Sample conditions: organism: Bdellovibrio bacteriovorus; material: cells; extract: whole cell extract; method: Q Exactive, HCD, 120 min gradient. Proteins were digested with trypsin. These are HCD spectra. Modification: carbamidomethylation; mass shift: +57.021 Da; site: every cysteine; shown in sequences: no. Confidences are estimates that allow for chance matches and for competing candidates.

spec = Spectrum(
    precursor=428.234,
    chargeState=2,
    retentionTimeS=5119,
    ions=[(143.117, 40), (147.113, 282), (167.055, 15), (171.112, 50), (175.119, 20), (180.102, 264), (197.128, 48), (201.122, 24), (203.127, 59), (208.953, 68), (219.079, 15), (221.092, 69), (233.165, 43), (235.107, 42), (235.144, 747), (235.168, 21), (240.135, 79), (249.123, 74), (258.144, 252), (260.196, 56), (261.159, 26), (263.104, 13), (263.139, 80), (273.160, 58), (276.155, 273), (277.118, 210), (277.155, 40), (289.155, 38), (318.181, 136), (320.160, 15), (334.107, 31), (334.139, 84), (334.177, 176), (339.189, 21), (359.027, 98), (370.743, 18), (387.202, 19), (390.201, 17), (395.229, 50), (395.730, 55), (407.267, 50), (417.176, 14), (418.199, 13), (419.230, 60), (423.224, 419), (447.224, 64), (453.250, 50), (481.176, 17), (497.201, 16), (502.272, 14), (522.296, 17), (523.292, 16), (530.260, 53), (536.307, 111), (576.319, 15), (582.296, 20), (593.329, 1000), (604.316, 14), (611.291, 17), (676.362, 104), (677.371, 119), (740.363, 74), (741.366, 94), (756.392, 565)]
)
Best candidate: VYGLFEK, probability 99%
Theoretical neutral mass: 854.4538 Da; Matched intensity: 71%; Bonds covered: 6 of 6; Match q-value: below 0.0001; Species: Bdellovibrio bacteriovorus
Explained peaks: y1 147.113 | y2 276.155 | y3 423.224 | y4 536.307 | y5 593.329 | y6 756.392 | b2 263.139 | b3 320.160 | y2-18 258.144 | a2 235.144 | precursor-18^2 419.230 | int GL-28 143.117 | int GL 171.112 | int YG 221.092 | int LF-28 233.165 | int FE-28 249.123 | int LF 261.159 | int FE 277.118 | int GLF 318.181 | int YGL 334.177 | int LFE 390.201 | int GLFE 447.224